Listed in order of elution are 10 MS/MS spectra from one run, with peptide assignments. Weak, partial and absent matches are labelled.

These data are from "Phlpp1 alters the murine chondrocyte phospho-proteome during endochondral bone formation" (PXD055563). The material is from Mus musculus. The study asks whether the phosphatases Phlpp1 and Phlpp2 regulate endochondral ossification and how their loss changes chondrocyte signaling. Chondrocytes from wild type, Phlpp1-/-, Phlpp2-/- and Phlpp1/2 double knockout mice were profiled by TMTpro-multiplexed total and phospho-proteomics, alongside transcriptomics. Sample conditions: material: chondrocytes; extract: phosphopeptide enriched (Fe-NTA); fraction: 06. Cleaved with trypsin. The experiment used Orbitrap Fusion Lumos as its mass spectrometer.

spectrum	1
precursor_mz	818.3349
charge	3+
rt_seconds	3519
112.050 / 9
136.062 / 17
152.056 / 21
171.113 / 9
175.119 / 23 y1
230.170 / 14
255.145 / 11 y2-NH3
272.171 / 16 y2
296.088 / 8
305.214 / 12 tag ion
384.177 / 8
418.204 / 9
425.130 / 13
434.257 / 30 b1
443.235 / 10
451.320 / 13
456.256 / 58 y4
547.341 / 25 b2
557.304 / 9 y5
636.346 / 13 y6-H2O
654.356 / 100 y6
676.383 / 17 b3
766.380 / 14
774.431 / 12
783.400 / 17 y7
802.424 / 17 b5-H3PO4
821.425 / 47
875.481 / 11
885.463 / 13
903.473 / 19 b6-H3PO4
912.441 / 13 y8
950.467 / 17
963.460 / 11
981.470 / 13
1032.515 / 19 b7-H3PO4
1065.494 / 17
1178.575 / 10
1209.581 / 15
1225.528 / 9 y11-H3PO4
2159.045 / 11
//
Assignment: [+304.2071]-ELES[+79.9663]GTEES[+79.9663]DEEPTPSPR
Confidence: 0.75
Other candidates: [+304.2071]-ELESGT[+79.9663]EES[+79.9663]DEEPTPSPR, 0.20
These differ only in where the modification sits.

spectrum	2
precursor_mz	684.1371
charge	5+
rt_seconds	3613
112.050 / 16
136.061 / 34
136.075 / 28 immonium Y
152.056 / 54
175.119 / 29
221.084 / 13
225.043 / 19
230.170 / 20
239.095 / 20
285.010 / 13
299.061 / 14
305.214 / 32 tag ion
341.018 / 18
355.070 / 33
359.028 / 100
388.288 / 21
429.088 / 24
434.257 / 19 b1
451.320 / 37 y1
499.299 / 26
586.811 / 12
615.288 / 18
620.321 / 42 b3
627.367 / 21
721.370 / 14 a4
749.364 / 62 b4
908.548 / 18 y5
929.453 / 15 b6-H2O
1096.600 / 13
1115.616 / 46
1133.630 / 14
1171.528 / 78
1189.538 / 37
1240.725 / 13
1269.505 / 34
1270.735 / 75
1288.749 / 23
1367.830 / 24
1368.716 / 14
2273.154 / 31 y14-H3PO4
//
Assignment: [+304.2071]-EGEEPTVYS[+79.9663]DDEEPK[+304.2071]DETARK[+304.2071]
Confidence: 0.60
Other candidates: [+304.2071]-EGEEPT[+79.9663]VYSDDEEPK[+304.2071]DETARK[+304.2071], 0.20; [+304.2071]-EGEEPTVY[+79.9663]SDDEEPK[+304.2071]DETARK[+304.2071], 0.10
These differ only in where the modification sits.
Organism: Mus musculus

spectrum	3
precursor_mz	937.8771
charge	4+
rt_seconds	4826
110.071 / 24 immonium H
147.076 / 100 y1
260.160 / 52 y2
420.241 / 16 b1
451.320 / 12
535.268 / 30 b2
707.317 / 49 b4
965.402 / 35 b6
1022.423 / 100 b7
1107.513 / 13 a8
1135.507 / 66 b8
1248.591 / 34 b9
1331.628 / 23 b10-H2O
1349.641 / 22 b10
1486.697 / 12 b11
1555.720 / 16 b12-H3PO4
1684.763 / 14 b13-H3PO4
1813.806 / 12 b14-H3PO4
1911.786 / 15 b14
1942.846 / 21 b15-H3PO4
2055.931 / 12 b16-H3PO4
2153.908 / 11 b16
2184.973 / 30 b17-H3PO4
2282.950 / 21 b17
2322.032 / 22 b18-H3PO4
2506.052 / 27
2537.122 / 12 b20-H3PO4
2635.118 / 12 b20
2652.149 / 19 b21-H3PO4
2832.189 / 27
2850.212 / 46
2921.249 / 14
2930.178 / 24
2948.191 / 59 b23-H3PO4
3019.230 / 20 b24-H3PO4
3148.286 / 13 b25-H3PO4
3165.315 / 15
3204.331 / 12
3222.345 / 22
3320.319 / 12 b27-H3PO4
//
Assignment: [+304.2071]-DDGDEEGLLTHS[+79.9663]EEELEHSQDT[+79.9663]DAEDGALQ
Confidence: 0.70
Other candidates: [+304.2071]-DDGDEEGLLTHS[+79.9663]EEELEHS[+79.9663]QDTDAEDGALQ, 0.30
These differ only in where the modification sits.
Organism: Mus musculus

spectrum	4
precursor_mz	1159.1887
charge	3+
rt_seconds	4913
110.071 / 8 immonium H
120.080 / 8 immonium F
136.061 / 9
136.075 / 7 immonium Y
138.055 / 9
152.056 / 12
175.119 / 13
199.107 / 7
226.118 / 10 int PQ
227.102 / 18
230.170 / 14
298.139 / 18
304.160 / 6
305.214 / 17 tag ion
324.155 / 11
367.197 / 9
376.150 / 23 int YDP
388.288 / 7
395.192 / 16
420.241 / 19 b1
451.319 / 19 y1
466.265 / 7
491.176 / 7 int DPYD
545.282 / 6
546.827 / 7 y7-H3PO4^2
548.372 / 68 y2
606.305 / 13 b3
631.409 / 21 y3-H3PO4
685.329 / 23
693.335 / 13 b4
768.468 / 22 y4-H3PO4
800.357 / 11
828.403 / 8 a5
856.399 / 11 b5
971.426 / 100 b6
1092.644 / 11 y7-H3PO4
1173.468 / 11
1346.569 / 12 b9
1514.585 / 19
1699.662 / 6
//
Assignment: [+304.2071]-DGESYDPYDFSEAETQM[+15.9949]PQVHT[+79.9663]PK[+304.2071]
Confidence: 0.90
Other candidates: nothing close
Formula: C136[13C]14H222N31[15N]4O55PS
Theoretical neutral mass: 3474.5460 Da
Organism: Mus musculus

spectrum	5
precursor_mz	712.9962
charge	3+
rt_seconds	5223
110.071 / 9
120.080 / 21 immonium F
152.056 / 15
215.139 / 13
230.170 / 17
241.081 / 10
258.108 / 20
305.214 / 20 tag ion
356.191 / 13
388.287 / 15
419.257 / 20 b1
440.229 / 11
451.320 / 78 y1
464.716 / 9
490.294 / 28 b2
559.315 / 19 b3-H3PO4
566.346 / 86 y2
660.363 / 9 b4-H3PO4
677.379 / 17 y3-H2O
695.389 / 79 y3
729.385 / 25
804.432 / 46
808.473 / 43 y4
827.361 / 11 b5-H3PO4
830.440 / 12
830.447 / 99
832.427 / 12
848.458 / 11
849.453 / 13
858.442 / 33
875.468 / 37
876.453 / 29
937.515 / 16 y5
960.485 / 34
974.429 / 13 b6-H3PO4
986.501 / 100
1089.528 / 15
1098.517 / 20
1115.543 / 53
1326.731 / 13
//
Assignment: [+304.2071]-NAS[+79.9663]TS[+79.9663]FQELEDK[+304.2071]
Confidence: 0.85
Other candidates: [+304.2071]-NAST[+79.9663]S[+79.9663]FQELEDK[+304.2071], 0.10
These differ only in where the modification sits.
Formula: C73[13C]14H141N17[15N]4O36P2
Theoretical neutral mass: 2135.9674 Da
Organism: Mus musculus

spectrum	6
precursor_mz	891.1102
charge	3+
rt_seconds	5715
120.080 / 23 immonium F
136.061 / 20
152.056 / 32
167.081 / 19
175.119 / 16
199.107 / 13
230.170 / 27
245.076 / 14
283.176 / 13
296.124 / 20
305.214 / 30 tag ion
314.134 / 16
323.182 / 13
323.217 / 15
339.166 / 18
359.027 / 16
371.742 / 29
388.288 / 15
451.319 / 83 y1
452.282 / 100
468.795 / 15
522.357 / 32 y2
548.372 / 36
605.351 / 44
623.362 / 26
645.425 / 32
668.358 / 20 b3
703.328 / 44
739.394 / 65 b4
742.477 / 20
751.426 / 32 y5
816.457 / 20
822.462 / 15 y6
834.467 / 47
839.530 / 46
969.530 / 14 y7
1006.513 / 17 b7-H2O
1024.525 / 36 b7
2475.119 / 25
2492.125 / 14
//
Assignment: [+304.2071]-EFSAPSTPTGT[+79.9663]LEFAGGDAK[+304.2071]
Confidence: 0.50
Other candidates: [+304.2071]-EFSAPSTPT[+79.9663]GTLEFAGGDAK[+304.2071], 0.25
These differ only in where the modification sits.

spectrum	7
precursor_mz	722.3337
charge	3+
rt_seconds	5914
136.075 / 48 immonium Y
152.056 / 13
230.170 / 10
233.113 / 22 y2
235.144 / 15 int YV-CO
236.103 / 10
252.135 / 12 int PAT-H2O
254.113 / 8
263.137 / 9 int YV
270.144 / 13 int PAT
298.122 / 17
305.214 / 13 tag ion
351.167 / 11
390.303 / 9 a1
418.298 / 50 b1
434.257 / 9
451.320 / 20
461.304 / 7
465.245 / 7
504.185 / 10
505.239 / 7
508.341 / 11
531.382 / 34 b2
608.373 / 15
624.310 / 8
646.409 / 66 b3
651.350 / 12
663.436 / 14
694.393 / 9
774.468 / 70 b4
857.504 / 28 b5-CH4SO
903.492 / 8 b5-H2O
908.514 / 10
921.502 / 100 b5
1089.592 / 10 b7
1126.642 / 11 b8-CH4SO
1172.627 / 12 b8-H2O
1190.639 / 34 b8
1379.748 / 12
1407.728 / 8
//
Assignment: [+304.2071]-ILDQM[+15.9949]PATPSS[+79.9663]PMYVD
Confidence: 0.75
Other candidates: [+304.2071]-ILDQM[+15.9949]PATPS[+79.9663]SPMYVD, 0.15; [+304.2071]-ILDQM[+15.9949]PATPSSPMY[+79.9663]VD, 0.05
These differ only in where the modification sits.
Organism: Mus musculus

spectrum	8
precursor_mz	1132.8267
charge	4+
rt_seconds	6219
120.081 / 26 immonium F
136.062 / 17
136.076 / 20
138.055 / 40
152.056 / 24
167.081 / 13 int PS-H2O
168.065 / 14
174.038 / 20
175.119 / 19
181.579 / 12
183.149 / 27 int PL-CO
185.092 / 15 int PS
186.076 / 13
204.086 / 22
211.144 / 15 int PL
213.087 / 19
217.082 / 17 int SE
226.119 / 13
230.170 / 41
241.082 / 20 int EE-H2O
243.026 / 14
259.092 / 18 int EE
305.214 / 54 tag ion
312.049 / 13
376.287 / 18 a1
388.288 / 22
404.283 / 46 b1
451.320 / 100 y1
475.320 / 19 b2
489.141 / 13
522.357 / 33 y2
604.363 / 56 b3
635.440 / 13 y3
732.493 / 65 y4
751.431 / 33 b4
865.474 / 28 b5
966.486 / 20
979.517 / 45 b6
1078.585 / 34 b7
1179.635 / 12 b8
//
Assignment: [+304.2071]-VAEFNNVTPLSEEEVTSVK[+304.2071]DM[+15.9949]S[+79.9663]PSAETEAPLAK[+304.2071]
Confidence: 0.40
Other candidates: [+304.2071]-VAEFNNVTPLSEEEVTSVK[+304.2071]DM[+15.9949]SPSAET[+79.9663]EAPLAK[+304.2071], 0.15; [+304.2071]-VAEFNNVTPLSEEEVTSVK[+304.2071]DM[+15.9949]SPS[+79.9663]AETEAPLAK[+304.2071], 0.10; [+304.2071]-VAEFNNVTPLS[+79.9663]EEEVTSVK[+304.2071]DM[+15.9949]SPSAETEAPLAK[+304.2071], 0.10
These differ only in where the modification sits.

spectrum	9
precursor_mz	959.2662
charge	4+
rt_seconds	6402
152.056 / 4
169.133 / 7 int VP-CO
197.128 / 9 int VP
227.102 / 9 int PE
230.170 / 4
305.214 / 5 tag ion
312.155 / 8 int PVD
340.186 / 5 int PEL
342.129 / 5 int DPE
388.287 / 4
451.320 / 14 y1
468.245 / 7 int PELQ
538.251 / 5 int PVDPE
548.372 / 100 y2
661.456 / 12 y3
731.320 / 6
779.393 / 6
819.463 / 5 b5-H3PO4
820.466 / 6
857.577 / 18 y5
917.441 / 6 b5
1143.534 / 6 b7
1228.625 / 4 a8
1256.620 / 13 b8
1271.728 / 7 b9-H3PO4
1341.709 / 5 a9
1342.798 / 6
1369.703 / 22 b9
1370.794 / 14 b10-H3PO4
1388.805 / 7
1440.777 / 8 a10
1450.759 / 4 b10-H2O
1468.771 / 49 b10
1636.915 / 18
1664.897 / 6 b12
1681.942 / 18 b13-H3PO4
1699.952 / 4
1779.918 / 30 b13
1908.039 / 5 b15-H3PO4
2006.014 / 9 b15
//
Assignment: [+304.2071]-SSTRT[+79.9663]PELIVPVDPELQPSTSTEQPVIPK[+304.2071]
Confidence: 0.45
Other candidates: [+304.2071]-SS[+79.9663]TRTPELIVPVDPELQPSTSTEQPVIPK[+304.2071], 0.30; [+304.2071]-SST[+79.9663]RTPELIVPVDPELQPSTSTEQPVIPK[+304.2071], 0.15
These differ only in where the modification sits.
Organism: Mus musculus

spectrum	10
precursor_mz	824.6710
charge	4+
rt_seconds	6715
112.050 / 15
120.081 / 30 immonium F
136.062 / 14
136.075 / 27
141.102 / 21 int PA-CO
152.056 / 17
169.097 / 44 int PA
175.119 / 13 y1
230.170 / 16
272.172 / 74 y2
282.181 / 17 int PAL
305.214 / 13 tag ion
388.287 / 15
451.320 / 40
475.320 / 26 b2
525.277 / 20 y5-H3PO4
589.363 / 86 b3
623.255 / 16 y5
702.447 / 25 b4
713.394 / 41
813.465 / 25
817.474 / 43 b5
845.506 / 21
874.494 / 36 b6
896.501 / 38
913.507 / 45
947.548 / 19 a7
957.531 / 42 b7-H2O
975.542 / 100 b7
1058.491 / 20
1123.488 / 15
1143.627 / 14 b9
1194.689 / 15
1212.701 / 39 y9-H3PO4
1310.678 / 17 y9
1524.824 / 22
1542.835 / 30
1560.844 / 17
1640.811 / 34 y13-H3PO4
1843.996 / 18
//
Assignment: [+304.2071]-GLNLDGTPALSTLGGFS[+79.9663]PASK[+304.2071]PSS[+79.9663]PR
Confidence: 0.50
Other candidates: [+304.2071]-GLNLDGTPALS[+79.9663]TLGGFSPASK[+304.2071]PSS[+79.9663]PR, 0.20; [+304.2071]-GLNLDGTPALST[+79.9663]LGGFSPASK[+304.2071]PSS[+79.9663]PR, 0.10; [+304.2071]-GLNLDGTPALSTLGGFS[+79.9663]PASK[+304.2071]PS[+79.9663]SPR, 0.05
These differ only in where the modification sits.
Organism: Mus musculus